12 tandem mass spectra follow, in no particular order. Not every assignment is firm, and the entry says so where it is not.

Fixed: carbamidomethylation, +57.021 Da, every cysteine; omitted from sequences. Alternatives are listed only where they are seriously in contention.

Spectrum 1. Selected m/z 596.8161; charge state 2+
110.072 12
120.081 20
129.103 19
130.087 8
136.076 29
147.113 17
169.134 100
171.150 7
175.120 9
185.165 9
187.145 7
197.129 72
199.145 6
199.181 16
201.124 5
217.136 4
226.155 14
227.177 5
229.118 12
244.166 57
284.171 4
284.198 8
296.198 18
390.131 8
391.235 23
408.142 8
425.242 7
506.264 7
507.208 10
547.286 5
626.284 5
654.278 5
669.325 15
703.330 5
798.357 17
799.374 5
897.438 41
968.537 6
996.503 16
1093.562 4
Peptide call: VPVVEYDFPK (0.99)
Modifications: none; Error: +0.1 ppm; Bond coverage: 8 of 9; Precursor neutral mass: 1191.618 Da
Peak assignments:
110.072 12 ?
120.081 20 Imm-F
129.103 19 y1-H2O
130.087 8 y1-NH3
136.076 29 Imm-Y
147.113 17 y1
169.134 100 a2
171.150 7 internal VV-CO
175.120 9 ?
185.165 9 ?
187.145 7 ?
197.129 72 b2
199.145 6 internal VV
199.181 16 ?
201.124 5 internal VE-CO
217.136 4 ?
226.155 14 y2-H2O
227.177 5 ?
229.118 12 internal VE
244.166 57 y2
284.171 4 ?
284.198 8 ?
296.198 18 b3
390.131 8 internal EYD-H2O
391.235 23 y3
408.142 8 internal EYD
425.242 7 internal PVVE
506.264 7 y4
507.208 10 internal VEYD
547.286 5 y9++
626.284 5 ?
654.278 5 ?
669.325 15 y5
703.330 5 internal PVVEYD
798.357 17 ?
799.374 5 ?
897.438 41 y7
968.537 6 ?
996.503 16 y8
1093.562 4 y9

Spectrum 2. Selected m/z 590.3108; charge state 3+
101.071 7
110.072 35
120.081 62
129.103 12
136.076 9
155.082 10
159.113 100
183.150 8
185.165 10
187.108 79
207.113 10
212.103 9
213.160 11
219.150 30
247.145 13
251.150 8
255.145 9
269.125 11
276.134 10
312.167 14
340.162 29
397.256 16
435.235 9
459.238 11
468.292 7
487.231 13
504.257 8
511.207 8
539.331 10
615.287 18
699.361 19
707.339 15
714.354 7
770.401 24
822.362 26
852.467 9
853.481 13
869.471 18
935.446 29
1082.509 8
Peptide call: SVVPGGGAFQVACAAHLK (0.90)
Modifications: only the fixed ones; Error: +0.9 ppm; Bond coverage: 7 of 17; Precursor neutral mass: 1767.911 Da
Peak assignments:
101.071 7 Imm-Q
110.072 35 Imm-H
120.081 62 Imm-F
129.103 12 y1-H2O
136.076 9 ?
155.082 10 internal PG
159.113 100 a2
183.150 8 ?
185.165 10 ?
187.108 79 b2
207.113 10 ?
212.103 9 internal PGG
213.160 11 ?
219.150 30 ?
247.145 13 ?
251.150 8 internal HL
255.145 9 ?
269.125 11 internal PGGG
276.134 10 internal FQ
312.167 14 ?
340.162 29 internal PGGGA
397.256 16 y3
435.235 9 y8++
459.238 11 ?
468.292 7 y4
487.231 13 internal PGGGAF
504.257 8 ?
511.207 8 ?
539.331 10 y5
615.287 18 ?
699.361 19 y6
707.339 15 ?
714.354 7 ?
770.401 24 y7
822.362 26 ?
852.467 9 ?
853.481 13 ?
869.471 18 y8
935.446 29 ?
1082.509 8 ?

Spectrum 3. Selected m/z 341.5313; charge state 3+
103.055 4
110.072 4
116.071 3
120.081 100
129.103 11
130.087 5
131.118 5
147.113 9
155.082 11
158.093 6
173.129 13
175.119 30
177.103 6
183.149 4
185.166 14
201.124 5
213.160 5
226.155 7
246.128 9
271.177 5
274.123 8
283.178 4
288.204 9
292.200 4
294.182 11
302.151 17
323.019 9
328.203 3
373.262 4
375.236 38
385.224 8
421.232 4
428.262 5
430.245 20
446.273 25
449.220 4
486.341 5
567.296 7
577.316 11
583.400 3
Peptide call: KPGFFASLR (0.99)
Modifications: none; Error: +1.1 ppm; Bond coverage: 7 of 8; Precursor neutral mass: 1021.572 Da
Peak assignments:
103.055 4 ?
110.072 4 ?
116.071 3 ?
120.081 100 Imm-F
129.103 11 ?
130.087 5 ?
131.118 5 ?
147.113 9 ?
155.082 11 internal PG
158.093 6 y1-NH3
173.129 13 internal SL-CO
175.119 30 y1
177.103 6 ?
183.149 4 ?
185.166 14 ?
201.124 5 internal SL
213.160 5 ?
226.155 7 b2
246.128 9 ?
271.177 5 y2-NH3
274.123 8 ?
283.178 4 b3
288.204 9 y2
292.200 4 ?
294.182 11 ?
302.151 17 internal PGF
323.019 9 ?
328.203 3 ?
373.262 4 ?
375.236 38 y3
385.224 8 ?
421.232 4 ?
428.262 5 y4-H2O
430.245 20 b4
446.273 25 y4
449.220 4 internal PGFF
486.341 5 ?
567.296 7 ?
577.316 11 b5
583.400 3 ?

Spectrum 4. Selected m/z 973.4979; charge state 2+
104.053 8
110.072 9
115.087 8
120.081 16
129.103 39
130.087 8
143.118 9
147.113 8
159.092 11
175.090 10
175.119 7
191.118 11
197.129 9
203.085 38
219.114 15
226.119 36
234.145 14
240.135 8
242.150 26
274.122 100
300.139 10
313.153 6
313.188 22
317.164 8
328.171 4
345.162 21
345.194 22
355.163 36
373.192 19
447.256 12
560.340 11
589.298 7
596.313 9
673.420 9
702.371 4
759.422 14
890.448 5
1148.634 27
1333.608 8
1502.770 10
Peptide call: MAAVAPQEPSQYLLNVSK (0.90)
Modifications: none; Error: -8.6 ppm; Bond coverage: 9 of 17; Precursor neutral mass: 1944.981 Da
Peak assignments:
104.053 8 Imm-M
110.072 9 ?
115.087 8 ?
120.081 16 ?
129.103 39 y1-H2O
130.087 8 y1-NH3
143.118 9 ?
147.113 8 y1
159.092 11 ?
175.090 10 a2
175.119 7 ?
191.118 11 ?
197.129 9 ?
203.085 38 b2
219.114 15 ?
226.119 36 internal PQ
234.145 14 y2
240.135 8 ?
242.150 26 internal AAV
274.122 100 b3
300.139 10 ?
313.153 6 internal PSQ
313.188 22 internal AAVA
317.164 8 ?
328.171 4 ?
345.162 21 ?
345.194 22 a4
355.163 36 internal PQE
373.192 19 b4
447.256 12 y4
560.340 11 y5
589.298 7 internal PSQYL
596.313 9 ?
673.420 9 y6
702.371 4 ?
759.422 14 ?
890.448 5 ?
1148.634 27 y10
1333.608 8 ?
1502.770 10 ?

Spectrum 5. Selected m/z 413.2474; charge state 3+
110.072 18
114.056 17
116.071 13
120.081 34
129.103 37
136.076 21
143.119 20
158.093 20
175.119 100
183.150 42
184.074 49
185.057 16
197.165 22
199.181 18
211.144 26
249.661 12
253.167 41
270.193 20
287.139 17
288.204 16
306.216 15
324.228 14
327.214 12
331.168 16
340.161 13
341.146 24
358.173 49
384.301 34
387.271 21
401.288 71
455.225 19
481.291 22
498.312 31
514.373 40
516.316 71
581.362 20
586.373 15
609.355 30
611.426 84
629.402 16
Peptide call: KDNPATPILIR (0.99)
Modifications: none; Error: +1.1 ppm; Bond coverage: 7 of 10; Precursor neutral mass: 1236.720 Da
Peak assignments:
110.072 18 ?
114.056 17 b2-NH3++
116.071 13 ?
120.081 34 ?
129.103 37 ?
136.076 21 ?
143.119 20 ?
158.093 20 y1-NH3
175.119 100 y1
183.150 42 ?
184.074 49 ?
185.057 16 ?
197.165 22 ?
199.181 18 ?
211.144 26 ?
249.661 12 ?
253.167 41 ?
270.193 20 y2-H2O
287.139 17 ?
288.204 16 y2
306.216 15 y5++
324.228 14 internal PIL
327.214 12 ?
331.168 16 ?
340.161 13 b3-H2O
341.146 24 b3-NH3
358.173 49 b3
384.301 34 ?
387.271 21 ?
401.288 71 y3
455.225 19 b4
481.291 22 ?
498.312 31 ?
514.373 40 y4
516.316 71 ?
581.362 20 ?
586.373 15 ?
609.355 30 ?
611.426 84 y5
629.402 16 ?

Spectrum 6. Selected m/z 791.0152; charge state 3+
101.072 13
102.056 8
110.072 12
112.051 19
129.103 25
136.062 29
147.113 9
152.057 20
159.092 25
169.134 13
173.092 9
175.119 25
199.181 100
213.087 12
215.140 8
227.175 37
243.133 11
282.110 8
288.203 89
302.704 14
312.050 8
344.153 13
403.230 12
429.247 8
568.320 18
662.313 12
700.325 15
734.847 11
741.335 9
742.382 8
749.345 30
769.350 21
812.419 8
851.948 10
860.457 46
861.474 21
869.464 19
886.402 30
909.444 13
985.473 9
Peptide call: LIETSSSSS[+79.9663]PTSEVHSSGDDLR (0.65); else LIETS[+79.9663]SSSSPTSEVHSSGDDLR (0.05); else LIETSS[+79.9663]SSSPTSEVHSSGDDLR (0.05); else something unlisted (0.25)
The site of the modification is ambiguous.
Precursor neutral mass: 2370.024 Da
Peak assignments for the first candidate:
101.072 13 ?
102.056 8 Imm-E
110.072 12 Imm-H
112.051 19 ?
129.103 25 ?
136.062 29 ?
147.113 9 ?
152.057 20 ?
159.092 25 ?
169.134 13 ?
173.092 9 ?
175.119 25 y1
199.181 100 a2
213.087 12 ?
215.140 8 internal IE-CO
227.175 37 b2
243.133 11 internal IE
282.110 8 ?
288.203 89 y2
302.704 14 ?
312.050 8 ?
344.153 13 ?
403.230 12 y3
429.247 8 ?
568.320 18 ?
662.313 12 y6
700.325 15 y13++
734.847 11 ?
741.335 9 ?
742.382 8 ?
749.345 30 y7
769.350 21 ?
812.419 8 ?
851.948 10 ?
860.457 46 ?
861.474 21 ?
869.464 19 ?
886.402 30 y8
909.444 13 ?
985.473 9 y9

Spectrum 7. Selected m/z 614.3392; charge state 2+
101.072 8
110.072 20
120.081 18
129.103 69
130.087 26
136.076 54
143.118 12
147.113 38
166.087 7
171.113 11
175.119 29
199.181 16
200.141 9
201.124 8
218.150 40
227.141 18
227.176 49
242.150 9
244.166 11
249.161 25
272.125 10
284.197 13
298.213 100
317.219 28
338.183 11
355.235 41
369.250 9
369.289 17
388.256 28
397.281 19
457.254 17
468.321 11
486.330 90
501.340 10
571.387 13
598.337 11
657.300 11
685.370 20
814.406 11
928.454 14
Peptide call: YIDGHAPTLIK (0.60); else something unlisted (0.40)
Precursor neutral mass: 1226.664 Da
Peak assignments:
101.072 8 ?
110.072 20 Imm-H
120.081 18 ?
129.103 69 y1-H2O
130.087 26 y1-NH3
136.076 54 Imm-Y
143.118 12 ?
147.113 38 y1
166.087 7 ?
171.113 11 ?
175.119 29 ?
199.181 16 ?
200.141 9 ?
201.124 8 ?
218.150 40 ?
227.141 18 ?
227.176 49 ?
242.150 9 ?
244.166 11 ?
249.161 25 a2
272.125 10 ?
284.197 13 ?
298.213 100 ?
317.219 28 ?
338.183 11 ?
355.235 41 ?
369.250 9 ?
369.289 17 ?
388.256 28 ?
397.281 19 ?
457.254 17 ?
468.321 11 ?
486.330 90 ?
501.340 10 ?
571.387 13 y5
598.337 11 ?
657.300 11 b6
685.370 20 ?
814.406 11 ?
928.454 14 ?

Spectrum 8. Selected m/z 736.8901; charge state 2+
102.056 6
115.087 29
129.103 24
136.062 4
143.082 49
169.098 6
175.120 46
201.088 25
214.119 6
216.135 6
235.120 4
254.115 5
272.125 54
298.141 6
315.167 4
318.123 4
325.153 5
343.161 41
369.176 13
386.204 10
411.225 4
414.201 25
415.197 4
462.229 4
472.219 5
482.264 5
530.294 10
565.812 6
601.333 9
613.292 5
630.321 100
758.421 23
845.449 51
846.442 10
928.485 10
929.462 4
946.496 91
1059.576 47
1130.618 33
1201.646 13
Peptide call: AAEAALTSKPAASER (0.99)
Modifications: none; Error: +1.7 ppm; Bond coverage: 10 of 14; Precursor neutral mass: 1471.766 Da
Peak assignments:
102.056 6 Imm-E
115.087 29 a2
129.103 24 ?
136.062 4 ?
143.082 49 b2
169.098 6 internal PA
175.120 46 y1
201.088 25 internal AE
214.119 6 ?
216.135 6 internal SK
235.120 4 ?
254.115 5 b3-H2O
272.125 54 b3
298.141 6 ?
315.167 4 a4
318.123 4 ?
325.153 5 b4-H2O
343.161 41 b4
369.176 13 ?
386.204 10 a5
411.225 4 ?
414.201 25 b5
415.197 4 ?
462.229 4 y4
472.219 5 ?
482.264 5 ?
530.294 10 y10++
565.812 6 y11++
601.333 9 y12++
613.292 5 y6-NH3
630.321 100 y6
758.421 23 y7
845.449 51 y8
846.442 10 ?
928.485 10 y9-H2O
929.462 4 y9-NH3
946.496 91 y9
1059.576 47 y10
1130.618 33 y11
1201.646 13 y12

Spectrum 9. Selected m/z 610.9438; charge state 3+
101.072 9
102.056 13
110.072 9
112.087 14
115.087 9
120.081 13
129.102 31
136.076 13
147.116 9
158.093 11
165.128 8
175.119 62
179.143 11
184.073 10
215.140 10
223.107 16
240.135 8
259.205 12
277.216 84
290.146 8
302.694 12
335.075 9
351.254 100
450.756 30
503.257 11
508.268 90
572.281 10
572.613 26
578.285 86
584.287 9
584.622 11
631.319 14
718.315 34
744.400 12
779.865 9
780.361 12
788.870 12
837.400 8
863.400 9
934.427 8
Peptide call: RTFS[+79.9663]EDDRIQAQER (0.55); else RT[+79.9663]FSEDDRIQAQER (0.45)
The site of the modification is ambiguous.
Precursor neutral mass: 1829.810 Da
Peak assignments for the first candidate:
101.072 9 Imm-Q
102.056 13 Imm-E
110.072 9 ?
112.087 14 Imm-R-NH3
115.087 9 ?
120.081 13 Imm-F
129.102 31 ?
136.076 13 ?
147.116 9 ?
158.093 11 y1-NH3
165.128 8 ?
175.119 62 y1
179.143 11 ?
184.073 10 ?
215.140 10 ?
223.107 16 ?
240.135 8 ?
259.205 12 ?
277.216 84 ?
290.146 8 ?
302.694 12 ?
335.075 9 ?
351.254 100 ?
450.756 30 y7++
503.257 11 y4
508.268 90 y8++
572.281 10 ?
572.613 26 ?
578.285 86 precursor-H3PO4+++
584.287 9 ?
584.622 11 ?
631.319 14 y5
718.315 34 b6-H3PO4
744.400 12 y6
779.865 9 b13-H3PO4++
780.361 12 b13-H3PO4++ M+1
788.870 12 y13-H3PO4++
837.400 8 ?
863.400 9 ?
934.427 8 ?

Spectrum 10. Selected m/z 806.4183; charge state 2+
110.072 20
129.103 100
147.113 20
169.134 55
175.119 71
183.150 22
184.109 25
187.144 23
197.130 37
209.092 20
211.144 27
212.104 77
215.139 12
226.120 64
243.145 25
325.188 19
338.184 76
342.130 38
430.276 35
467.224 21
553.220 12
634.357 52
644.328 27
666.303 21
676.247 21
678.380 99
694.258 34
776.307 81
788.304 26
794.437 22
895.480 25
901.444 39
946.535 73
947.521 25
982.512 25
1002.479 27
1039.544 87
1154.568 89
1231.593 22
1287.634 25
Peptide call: IPNPEDPSKPNYLK (0.80); else something unlisted (0.20)
Precursor neutral mass: 1610.822 Da
Peak assignments:
110.072 20 ?
129.103 100 y1-H2O
147.113 20 y1
169.134 55 ?
175.119 71 ?
183.150 22 a2
184.109 25 ?
187.144 23 ?
197.130 37 ?
209.092 20 ?
211.144 27 b2
212.104 77 ?
215.139 12 ?
226.120 64 ?
243.145 25 ?
325.188 19 b3
338.184 76 ?
342.130 38 ?
430.276 35 ?
467.224 21 ?
553.220 12 ?
634.357 52 y5
644.328 27 y11++
666.303 21 b6
676.247 21 ?
678.380 99 ?
694.258 34 ?
776.307 81 ?
788.304 26 ?
794.437 22 ?
895.480 25 ?
901.444 39 ?
946.535 73 y8
947.521 25 ?
982.512 25 ?
1002.479 27 ?
1039.544 87 ?
1154.568 89 ?
1231.593 22 ?
1287.634 25 y11
Apparently also in the isolation window: ITNKDGSTTIIEYR (2+), giving 175.119 is y1, 215.139 is b2, 338.184 is y2, 467.224 is y3, 794.437 is y6, 1039.544 is y9, 1154.568 is y10

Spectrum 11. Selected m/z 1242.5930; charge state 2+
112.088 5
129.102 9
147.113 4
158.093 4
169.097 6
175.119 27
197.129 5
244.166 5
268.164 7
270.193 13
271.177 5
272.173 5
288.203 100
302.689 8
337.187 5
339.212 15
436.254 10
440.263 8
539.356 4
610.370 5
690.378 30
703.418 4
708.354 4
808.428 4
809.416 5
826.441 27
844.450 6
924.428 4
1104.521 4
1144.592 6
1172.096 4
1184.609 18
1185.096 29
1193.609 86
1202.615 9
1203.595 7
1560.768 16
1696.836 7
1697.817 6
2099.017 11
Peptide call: RLS[+79.9663]TAVTDSGAAAVGNQDSLSDIR (0.75); else RLST[+79.9663]AVTDSGAAAVGNQDSLSDIR (0.10)
The site of the modification is ambiguous.
Precursor neutral mass: 2483.171 Da
Peak assignments for the first candidate:
112.088 5 Imm-R-NH3
129.102 9 ?
147.113 4 ?
158.093 4 y1-NH3
169.097 6 ?
175.119 27 y1
197.129 5 ?
244.166 5 ?
268.164 7 ?
270.193 13 b2
271.177 5 y2-NH3
272.173 5 ?
288.203 100 y2
302.689 8 ?
337.187 5 ?
339.212 15 b3-H3PO4
436.254 10 ?
440.263 8 b4-H3PO4
539.356 4 ?
610.370 5 b6-H3PO4
690.378 30 y6
703.418 4 ?
708.354 4 ?
808.428 4 ?
809.416 5 ?
826.441 27 b8-H3PO4
844.450 6 ?
924.428 4 b8
1104.521 4 y10
1144.592 6 ?
1172.096 4 ?
1184.609 18 ?
1185.096 29 ?
1193.609 86 precursor-H3PO4++
1202.615 9 ?
1203.595 7 y11
1560.768 16 y16
1696.836 7 b18-H3PO4
1697.817 6 ?
2099.017 11 b22-H3PO4

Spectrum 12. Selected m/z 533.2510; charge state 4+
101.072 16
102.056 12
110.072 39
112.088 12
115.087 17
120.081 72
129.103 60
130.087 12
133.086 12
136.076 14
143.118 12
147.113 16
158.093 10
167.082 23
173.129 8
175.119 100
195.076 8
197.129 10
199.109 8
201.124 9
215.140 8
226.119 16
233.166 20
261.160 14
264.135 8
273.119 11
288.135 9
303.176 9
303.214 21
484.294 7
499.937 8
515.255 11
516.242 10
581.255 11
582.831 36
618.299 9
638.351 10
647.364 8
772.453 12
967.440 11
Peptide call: LFFIS[+79.9663]PPPSPPHDWEQR (0.60); else LFFISPPPS[+79.9663]PPHDWEQR (0.30)
The site of the modification is ambiguous.
Precursor neutral mass: 2128.975 Da
Peak assignments for the first candidate:
101.072 16 Imm-Q
102.056 12 Imm-E
110.072 39 Imm-H
112.088 12 Imm-R-NH3
115.087 17 ?
120.081 72 Imm-F
129.103 60 ?
130.087 12 ?
133.086 12 ?
136.076 14 ?
143.118 12 ?
147.113 16 ?
158.093 10 y1-NH3
167.082 23 ?
173.129 8 ?
175.119 100 y1
195.076 8 ?
197.129 10 ?
199.109 8 ?
201.124 9 ?
215.140 8 ?
226.119 16 ?
233.166 20 a2
261.160 14 b2
264.135 8 ?
273.119 11 ?
288.135 9 ?
303.176 9 y2
303.214 21 ?
484.294 7 ?
499.937 8 ?
515.255 11 ?
516.242 10 ?
581.255 11 ?
582.831 36 ?
618.299 9 y4
638.351 10 ?
647.364 8 ?
772.453 12 ?
967.440 11 y7

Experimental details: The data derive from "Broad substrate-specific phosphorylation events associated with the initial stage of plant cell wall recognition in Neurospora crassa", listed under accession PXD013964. Organism: Neurospora crassa. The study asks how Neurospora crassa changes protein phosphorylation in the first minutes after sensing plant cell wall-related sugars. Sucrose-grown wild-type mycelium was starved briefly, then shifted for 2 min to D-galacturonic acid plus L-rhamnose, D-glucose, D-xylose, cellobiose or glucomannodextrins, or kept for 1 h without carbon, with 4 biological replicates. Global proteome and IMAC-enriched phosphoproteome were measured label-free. The enzyme used for digestion was trypsin. Mass spectrometer: Q Exactive.